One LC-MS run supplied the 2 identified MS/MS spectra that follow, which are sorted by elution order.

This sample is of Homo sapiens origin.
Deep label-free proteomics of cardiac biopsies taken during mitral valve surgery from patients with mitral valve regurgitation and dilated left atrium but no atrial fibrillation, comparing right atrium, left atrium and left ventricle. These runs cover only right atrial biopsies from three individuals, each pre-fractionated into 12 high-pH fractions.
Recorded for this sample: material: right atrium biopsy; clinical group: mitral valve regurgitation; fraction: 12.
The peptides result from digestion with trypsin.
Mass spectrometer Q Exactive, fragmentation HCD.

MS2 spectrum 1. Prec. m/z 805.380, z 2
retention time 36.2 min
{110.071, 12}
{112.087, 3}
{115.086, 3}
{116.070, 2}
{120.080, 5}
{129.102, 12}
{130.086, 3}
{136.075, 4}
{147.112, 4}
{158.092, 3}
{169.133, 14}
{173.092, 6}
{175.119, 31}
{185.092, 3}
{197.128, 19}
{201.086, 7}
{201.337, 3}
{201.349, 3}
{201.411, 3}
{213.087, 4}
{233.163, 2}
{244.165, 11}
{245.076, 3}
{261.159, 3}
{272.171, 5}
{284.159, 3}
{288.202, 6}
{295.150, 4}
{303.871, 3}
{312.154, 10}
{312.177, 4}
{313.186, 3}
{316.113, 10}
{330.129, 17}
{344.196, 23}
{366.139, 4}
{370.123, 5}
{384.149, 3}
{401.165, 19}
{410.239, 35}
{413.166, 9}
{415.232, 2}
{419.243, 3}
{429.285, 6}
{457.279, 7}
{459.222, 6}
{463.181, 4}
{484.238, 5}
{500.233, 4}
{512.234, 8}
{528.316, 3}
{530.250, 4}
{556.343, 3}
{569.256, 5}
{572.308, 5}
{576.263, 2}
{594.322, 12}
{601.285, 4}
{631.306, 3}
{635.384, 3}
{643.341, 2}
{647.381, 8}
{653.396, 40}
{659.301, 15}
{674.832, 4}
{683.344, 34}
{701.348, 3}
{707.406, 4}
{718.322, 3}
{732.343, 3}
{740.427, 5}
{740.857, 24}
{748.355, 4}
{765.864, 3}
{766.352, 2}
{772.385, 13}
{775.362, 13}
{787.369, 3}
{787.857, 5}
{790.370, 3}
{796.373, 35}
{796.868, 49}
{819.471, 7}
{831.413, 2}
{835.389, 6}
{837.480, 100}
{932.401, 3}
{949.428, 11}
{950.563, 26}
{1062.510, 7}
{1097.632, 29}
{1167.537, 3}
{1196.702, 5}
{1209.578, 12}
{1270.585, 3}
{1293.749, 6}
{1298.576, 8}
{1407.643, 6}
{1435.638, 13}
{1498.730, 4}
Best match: EDRFLNSFASMHR
Conf.: very strong, 99%
PTMs: none
Formula: C69H104N22O21S
Protein match: NADH dehydrogenase [ubiquinone] 1 alpha subcomplex subunit 9, mitochondrial (NDUFA9, Q16795)
Order taken from the database: none
Fragment annotation: [(110.071, "immonium H"), (112.087, "immonium R-NH3"), (120.080, "immonium F"), (158.092, "y_1-NH3"), (175.119, "y_1"), (245.076, "b_2"), (295.150, "y_2-NH3"), (312.177, "y_2"), (384.149, "b_3-NH3"), (512.234, "y_4-H2O"), (530.250, "y_4"), (601.285, "y_5"), (674.832, "y_11-NH3 2+"), (683.344, "y_11 2+"), (718.322, "b_12 2+"), (732.343, "y_12-NH3 2+"), (740.857, "y_12 2+"), (748.355, "y_6"), (796.373, "p-H2O 2+"), (796.868, "p-NH3 2+"), (835.389, "y_7"), (932.401, "y_8-NH3"), (949.428, "y_8"), (1062.510, "y_9"), (1167.537, "b_10"), (1209.578, "y_10"), (1270.585, "a_11"), (1298.576, "b_11"), (1407.643, "a_12"), (1435.638, "b_12")]
Probable co-eluting peptide: AEDPVFLPSPPSKPK, 2+, precursor 804.94. Ions: y_1 147.112, b_2 201.086, y_2 244.165, b_3 316.113, b_4 413.166, y_5 556.343, y_6 653.396, b_6 659.301, y_7 740.427, b_7 772.385, y_8 837.480, y_9 950.563, y_10 1097.632, y_11 1196.702, y_12 1293.749

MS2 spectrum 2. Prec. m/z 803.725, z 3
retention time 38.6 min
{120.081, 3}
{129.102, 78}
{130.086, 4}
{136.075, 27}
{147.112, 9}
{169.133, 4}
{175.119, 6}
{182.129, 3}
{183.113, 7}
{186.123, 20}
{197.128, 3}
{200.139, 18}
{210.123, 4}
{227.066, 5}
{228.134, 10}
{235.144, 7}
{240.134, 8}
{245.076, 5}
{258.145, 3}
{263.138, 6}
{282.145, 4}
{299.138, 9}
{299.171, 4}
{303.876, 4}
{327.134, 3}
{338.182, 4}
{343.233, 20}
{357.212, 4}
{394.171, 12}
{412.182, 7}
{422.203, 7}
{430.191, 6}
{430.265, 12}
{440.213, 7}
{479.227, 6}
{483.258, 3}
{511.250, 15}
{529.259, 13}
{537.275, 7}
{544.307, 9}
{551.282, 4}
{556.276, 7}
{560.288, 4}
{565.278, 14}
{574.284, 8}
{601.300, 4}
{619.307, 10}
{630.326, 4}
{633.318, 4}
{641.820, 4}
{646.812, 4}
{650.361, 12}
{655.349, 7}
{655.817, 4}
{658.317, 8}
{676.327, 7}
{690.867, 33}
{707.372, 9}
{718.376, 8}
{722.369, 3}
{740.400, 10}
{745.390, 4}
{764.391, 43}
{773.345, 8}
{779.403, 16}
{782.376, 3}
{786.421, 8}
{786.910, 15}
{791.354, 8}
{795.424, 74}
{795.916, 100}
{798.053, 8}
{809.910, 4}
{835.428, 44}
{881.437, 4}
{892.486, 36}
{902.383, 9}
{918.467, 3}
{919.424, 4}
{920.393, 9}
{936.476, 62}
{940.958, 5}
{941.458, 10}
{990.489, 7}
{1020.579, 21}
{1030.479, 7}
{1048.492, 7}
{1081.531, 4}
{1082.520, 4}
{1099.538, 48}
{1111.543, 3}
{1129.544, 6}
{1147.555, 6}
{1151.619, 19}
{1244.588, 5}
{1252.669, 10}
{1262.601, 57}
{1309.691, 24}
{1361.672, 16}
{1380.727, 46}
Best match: EDGKVFDEKVYYTAGYNSPVK
Conf.: very strong, 99%
PTMs: none
Formula: C110H161N25O36
Protein match: Heme-binding protein 2 (HEBP2, Q9Y5Z4)
Order taken from the database: E1-D2, G3-K4, P19-V20
Fragment annotation: [(120.081, "immonium F"), (129.102, "y_1-H2O"), (130.086, "y_1-NH3"), (136.075, "immonium Y"), (147.112, "y_1"), (169.133, "internal PV-CO"), (186.123, "internal GK"), (197.128, "internal PV"), (227.066, "b_2-H2O"), (235.144, "internal VY-CO"), (240.134, "internal EK-H2O"), (245.076, "b_2"), (258.145, "internal EK"), (263.138, "internal VY"), (299.138, "internal YY-CO"), (327.134, "internal YY"), (343.233, "y_3"), (357.212, "internal EKV"), (412.182, "b_4-H2O"), (430.191, "b_4"), (430.265, "y_4"), (511.250, "b_5-H2O"), (529.259, "b_5"), (544.307, "y_5"), (565.278, "b_10-H2O 2+"), (574.284, "b_10 2+"), (646.812, "b_11-H2O 2+"), (655.817, "b_11 2+"), (658.317, "b_6-H2O"), (676.327, "b_6"), (707.372, "y_6"), (722.369, "y_19 3+"), (745.390, "y_13 2+"), (764.391, "y_7"), (773.345, "b_7-H2O"), (791.354, "b_7"), (798.053, "p-NH3 3+"), (809.910, "y_14 2+"), (835.428, "y_8"), (902.383, "b_8-H2O"), (918.467, "y_9-H2O"), (920.393, "b_8"), (936.476, "y_9"), (940.958, "y_16 2+"), (941.458, "y_16 2+ iso1"), (990.489, "y_17 2+"), (1030.479, "b_9-H2O"), (1048.492, "b_9"), (1081.531, "y_10-H2O"), (1082.520, "y_10-NH3"), (1099.538, "y_10"), (1129.544, "b_10-H2O"), (1147.555, "b_10"), (1244.588, "y_11-H2O"), (1262.601, "y_11"), (1361.672, "y_12")]